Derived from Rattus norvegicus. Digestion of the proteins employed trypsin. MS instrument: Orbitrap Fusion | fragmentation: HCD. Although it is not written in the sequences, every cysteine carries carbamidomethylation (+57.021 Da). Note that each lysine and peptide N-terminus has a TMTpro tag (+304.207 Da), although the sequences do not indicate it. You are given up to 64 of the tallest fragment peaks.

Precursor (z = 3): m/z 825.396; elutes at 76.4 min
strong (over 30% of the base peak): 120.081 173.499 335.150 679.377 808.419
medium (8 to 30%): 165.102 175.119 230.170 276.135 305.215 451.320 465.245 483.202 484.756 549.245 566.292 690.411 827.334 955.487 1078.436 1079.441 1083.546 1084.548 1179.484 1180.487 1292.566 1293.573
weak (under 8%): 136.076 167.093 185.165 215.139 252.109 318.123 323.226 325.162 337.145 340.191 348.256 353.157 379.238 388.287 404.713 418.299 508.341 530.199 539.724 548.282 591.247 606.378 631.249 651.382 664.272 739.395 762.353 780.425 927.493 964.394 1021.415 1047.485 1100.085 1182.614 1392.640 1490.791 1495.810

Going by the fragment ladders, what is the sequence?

Precursor: m/z 825.396; charge: 3+; neutral mass: 2473.166 Da.

y series (read from the C-terminus; start 19.018, water plus a proton):
y1 175.119: +156.101 = R
y2 335.150: +160.031 = C(+57.02)
y4 549.245: +214.095 = perhaps D + V (order unknown)
y5 664.272: +115.027 = D
y6 827.334: +163.062 = Y
y7 964.394: +137.060 = H
y8 1021.415: +57.021 = G
y9 1078.436: +57.021 = G
y10 1179.484: +101.048 = T
y11 1292.566: +113.082 = L/I
Gap between the last y ion and the whole peptide (MH+): 1181.61 = a gap that this step does not resolve

b series, read from the N-terminus, beginning at a proton (1.007):
b1 465.245: +464.238 = C(+57.02) with the terminal +304.21
b2 566.292: +101.047 = T
b3 679.377: +113.085 = L/I
b4 808.419: +129.042 = E
b5 955.487: +147.068 = F
b6 1083.546: +128.059 = Q
b7 1182.614: +99.068 = V

So far the sequence reads CTLEFQVLTGGHYD{214.095}CR, with masses in place of the unread parts. L is written for L/I.

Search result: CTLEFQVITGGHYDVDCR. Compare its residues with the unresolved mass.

214.095: VD, 214.095 by calculation
Calculated mass 2473.169 Da; observed 2473.166 Da.

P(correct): 0.99
Peak assignments: {"immonium F": 120.081, "immonium Y": 136.076, "y1": 175.119, "int(TL)": 215.139, "int(GGH)": 252.109, "int(FQ)": 276.135, "cleaved tag": 305.215, "y2-NH3": 318.123, "y2": 335.150, "int(TGGH)": 353.157, "b1": 465.245, "y9^2+": 539.724, "b2-H2O": 548.282, "y4": 549.245, "b2": 566.292, "a3": 651.382, "y5": 664.272, "b3": 679.377, "a4": 780.425, "b4": 808.419, "y6": 827.334, "a5": 927.493, "b5": 955.487, "y7": 964.394, "y8": 1021.415, "y9": 1078.436, "y9 iso1": 1079.441, "b6": 1083.546, "b6 iso1": 1084.548, "y10": 1179.484, "y10 iso1": 1180.487, "b7": 1182.614, "y11": 1292.566}